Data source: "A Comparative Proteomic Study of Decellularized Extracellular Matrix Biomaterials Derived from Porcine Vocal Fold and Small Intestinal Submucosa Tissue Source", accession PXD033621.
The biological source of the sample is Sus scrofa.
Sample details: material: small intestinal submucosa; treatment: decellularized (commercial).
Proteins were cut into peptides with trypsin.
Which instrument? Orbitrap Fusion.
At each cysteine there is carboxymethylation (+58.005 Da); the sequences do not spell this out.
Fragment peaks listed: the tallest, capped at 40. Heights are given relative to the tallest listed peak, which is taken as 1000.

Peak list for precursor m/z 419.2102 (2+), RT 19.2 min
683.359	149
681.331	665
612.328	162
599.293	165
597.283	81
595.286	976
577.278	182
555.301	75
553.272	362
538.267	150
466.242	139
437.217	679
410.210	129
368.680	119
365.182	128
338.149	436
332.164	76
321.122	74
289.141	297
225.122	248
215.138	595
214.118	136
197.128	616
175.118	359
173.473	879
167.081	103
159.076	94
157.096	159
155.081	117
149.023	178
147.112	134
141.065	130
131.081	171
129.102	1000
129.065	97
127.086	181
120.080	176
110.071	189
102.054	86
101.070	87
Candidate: ELGTVM[+31.9898]R [very likely, 90%]
Modified residues: dioxidation on M6 | Chemical formula: C33H60N10O13S | Error: -0.4 ppm | Cleavages seen: 5 of 6 | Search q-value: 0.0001 | Neutral mass: 836.406 Da
Labelled peaks: 175.118 = y1; 338.149 = y2; 437.217 = y3; 538.267 = y4; 595.286 = y5; 321.122 = y2-NH3; 577.278 = y5-H2O; 289.141 = y5-H2O^2; 225.122 = b2-H2O; 102.054 = a1; 215.138 = a2